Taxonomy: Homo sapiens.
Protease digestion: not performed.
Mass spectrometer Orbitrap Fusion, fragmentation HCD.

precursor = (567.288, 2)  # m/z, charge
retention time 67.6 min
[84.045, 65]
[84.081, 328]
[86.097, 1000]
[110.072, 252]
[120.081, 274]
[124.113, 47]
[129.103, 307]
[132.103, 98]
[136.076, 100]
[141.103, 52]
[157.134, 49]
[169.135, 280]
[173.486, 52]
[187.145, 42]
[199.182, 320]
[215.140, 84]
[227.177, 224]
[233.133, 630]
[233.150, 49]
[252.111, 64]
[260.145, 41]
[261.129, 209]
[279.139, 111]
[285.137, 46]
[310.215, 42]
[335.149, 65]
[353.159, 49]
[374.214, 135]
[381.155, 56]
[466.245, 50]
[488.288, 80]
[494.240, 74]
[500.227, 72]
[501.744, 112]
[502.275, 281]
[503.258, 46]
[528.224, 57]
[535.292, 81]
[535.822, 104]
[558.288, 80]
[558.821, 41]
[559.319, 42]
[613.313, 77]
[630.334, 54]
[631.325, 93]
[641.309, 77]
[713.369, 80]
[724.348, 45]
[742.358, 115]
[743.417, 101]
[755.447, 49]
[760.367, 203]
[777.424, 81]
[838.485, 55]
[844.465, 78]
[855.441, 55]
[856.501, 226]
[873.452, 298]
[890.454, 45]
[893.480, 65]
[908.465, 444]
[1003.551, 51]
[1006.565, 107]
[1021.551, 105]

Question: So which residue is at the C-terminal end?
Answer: It is leucine or isoleucine (L/I).

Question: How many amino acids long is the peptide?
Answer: 10 amino acid residues.

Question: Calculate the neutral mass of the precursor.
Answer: The neutral mass is 1132.561 Da, from (m/z − 1.00728) × 2.

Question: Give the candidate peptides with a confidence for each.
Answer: M(+15.99)IIEGGHFTL, 99%

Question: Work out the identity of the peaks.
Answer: [(84.045, "imm(E-18)"), (86.097, "imm(L/I)"), (110.072, "imm(H)"), (120.081, "imm(F)"), (132.103, "y1"), (199.182, "internal-II-28"), (215.140, "y2-18"), (227.177, "internal-II"), (233.133, "a2"), (233.150, "y2"), (252.111, "internal-GGH"), (261.129, "b2"), (285.137, "internal-HF"), (310.215, "b3-64"), (374.214, "b3"), (381.155, "internal-EGGH"), (501.744, "b9^2"), (503.258, "b4"), (535.292, "precursor-64^2"), (558.288, "precursor-18^2"), (613.313, "y6-18"), (631.325, "y6"), (742.358, "y7-18"), (760.367, "y7"), (855.441, "y8-18"), (873.452, "y8")]

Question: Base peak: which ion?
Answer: The signal at m/z 86.097 is annotated imm(L/I): the immonium ion of leucine or isoleucine.

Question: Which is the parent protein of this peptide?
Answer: Chromodomain-helicase-DNA-binding protein 1-like (CHD1L, Q86WJ1), residues 492 to 501.

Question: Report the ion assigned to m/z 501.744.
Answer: That peak, m/z 501.744, is b9^2: the first 9 residues (MIIEGGHFT), charge 2+.